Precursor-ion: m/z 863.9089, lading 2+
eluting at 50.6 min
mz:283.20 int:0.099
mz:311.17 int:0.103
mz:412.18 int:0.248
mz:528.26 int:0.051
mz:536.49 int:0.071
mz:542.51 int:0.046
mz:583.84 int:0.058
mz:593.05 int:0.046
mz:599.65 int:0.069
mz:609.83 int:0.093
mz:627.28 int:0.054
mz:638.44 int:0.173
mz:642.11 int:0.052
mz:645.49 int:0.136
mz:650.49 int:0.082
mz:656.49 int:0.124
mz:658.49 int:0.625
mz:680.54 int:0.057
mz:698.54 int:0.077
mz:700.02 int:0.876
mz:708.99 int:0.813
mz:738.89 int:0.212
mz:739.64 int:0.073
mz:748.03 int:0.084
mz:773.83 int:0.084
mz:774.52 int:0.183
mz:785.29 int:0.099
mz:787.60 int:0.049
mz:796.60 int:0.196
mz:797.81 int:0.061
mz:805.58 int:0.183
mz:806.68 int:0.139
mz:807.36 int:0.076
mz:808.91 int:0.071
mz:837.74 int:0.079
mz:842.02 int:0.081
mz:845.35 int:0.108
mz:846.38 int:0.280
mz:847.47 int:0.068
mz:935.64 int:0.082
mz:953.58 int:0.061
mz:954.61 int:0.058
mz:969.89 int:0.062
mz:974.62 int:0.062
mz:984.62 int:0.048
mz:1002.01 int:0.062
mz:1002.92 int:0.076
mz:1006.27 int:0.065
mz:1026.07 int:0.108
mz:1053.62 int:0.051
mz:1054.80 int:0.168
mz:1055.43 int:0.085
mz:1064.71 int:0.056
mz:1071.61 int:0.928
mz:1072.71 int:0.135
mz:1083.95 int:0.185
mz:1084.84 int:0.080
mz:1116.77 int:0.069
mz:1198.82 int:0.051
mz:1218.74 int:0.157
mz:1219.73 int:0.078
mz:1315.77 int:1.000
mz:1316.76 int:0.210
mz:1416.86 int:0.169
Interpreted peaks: 645.49 (y5), 774.52 (y6), 974.62 (y8), 1071.61 (y9), 536.49 (y9^2), 1218.74 (y10), 1315.77 (y11), 658.49 (y11^2), 1416.86 (y12), 708.99 (y12^2), 311.17 (b2), 412.18 (b3), 656.49 (b5), 953.58 (b8), 1219.73 (b10), 748.03 (b12^2), 805.58 (b13^2), 1053.62 (y9-H2O), 700.02 (y12-H2O^2), 638.44 (b5-H2O), 935.64 (b8-H2O), 1064.71 (b9-H2O), 283.20 (a2), 1072.71 (y9 13C), 1316.76 (y11 13C)
Peptide: FYTPFPTVEHFQDV
Conf.: near certain, 99%
PTMs: none; Formula: C84H111N17O23; Monoisotopic mass: 1725.8039 Da; Matched intensity: 66%; Bonds covered: 10 of 13; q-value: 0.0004; From protein: Uncharacterized protein YczJ (yczJ, O31484); Position in protein: 82-95; Neutral mass: 1725.803 Da; Stretches of unproven order: F1-Y2, T7-V8, F11-Q12

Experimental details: The sample was sourced from Bacillus subtilis subsp. subtilis str. 168. Experimental condition: strain: 168 trp+; material: cells (intracellular proteins); extract: Arg-C digest; method: LTQ Orbitrap Elite, CID. Fragmentation | CID. Fragments were measured at unit resolution, so match them within 0.5 m/z.